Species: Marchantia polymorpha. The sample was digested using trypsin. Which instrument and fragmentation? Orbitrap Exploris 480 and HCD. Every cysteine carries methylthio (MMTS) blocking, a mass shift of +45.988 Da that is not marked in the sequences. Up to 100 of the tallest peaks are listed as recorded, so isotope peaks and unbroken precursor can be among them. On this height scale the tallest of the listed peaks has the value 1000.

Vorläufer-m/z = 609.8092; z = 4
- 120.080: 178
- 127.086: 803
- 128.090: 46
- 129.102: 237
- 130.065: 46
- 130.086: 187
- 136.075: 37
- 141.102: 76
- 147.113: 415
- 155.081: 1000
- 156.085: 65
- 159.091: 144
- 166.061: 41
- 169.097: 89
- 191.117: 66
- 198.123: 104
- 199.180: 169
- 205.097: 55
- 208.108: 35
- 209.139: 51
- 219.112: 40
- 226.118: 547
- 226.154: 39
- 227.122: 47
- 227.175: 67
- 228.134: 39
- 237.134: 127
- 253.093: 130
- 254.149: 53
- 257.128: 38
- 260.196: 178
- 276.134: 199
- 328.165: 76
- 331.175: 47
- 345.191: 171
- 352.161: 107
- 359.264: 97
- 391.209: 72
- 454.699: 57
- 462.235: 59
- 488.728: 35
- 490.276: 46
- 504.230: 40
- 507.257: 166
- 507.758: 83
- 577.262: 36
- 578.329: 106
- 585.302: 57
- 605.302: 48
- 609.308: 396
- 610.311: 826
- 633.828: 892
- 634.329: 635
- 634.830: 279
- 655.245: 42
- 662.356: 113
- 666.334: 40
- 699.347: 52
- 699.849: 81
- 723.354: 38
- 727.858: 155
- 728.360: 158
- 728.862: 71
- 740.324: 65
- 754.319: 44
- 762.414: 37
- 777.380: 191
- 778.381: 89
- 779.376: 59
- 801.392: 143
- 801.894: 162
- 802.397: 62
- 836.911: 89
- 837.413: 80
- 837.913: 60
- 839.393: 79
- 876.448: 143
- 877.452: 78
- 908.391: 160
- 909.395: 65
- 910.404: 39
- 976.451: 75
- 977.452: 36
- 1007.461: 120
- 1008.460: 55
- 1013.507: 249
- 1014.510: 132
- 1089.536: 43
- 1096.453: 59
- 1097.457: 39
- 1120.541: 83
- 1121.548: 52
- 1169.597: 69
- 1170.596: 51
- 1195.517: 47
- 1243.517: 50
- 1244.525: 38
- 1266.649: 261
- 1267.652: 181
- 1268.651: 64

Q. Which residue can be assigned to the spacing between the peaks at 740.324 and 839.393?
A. The gap amounts to 99.069; the matching residue is valine (V) at residue mass 99.068.

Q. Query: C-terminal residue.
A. Lysine, K.

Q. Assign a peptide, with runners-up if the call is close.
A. LIVHDPSTQNLELHVYDWEK
How sure: confident, 99%

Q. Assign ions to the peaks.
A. 129.102 y1-H2O, 130.086 y1-NH3, 136.075 Imm-Y, 147.113 y1, 159.091 Imm-W, 199.180 a2, 227.175 b2, 462.235 y3, 488.728 y7(2+), 577.262 y4, 578.329 b5, 605.302 p-H2O(4+), 666.334 y10(2+), 723.354 y11(2+), 740.324 y5, 762.414 b7, 839.393 y6, 976.451 y7, 977.452 y7 13C, 1089.536 y8
Probably mixed in: GPAFGMPGVHVDGMDVLK, 3+, precursor 609.63. Ions: 155.081 b2, 226.118 b3, 260.196 y2, 359.264 y3, 662.356 y6, 777.380 y7, 876.448 y8, 1013.507 y9, 1169.597 y11, 1266.649 y12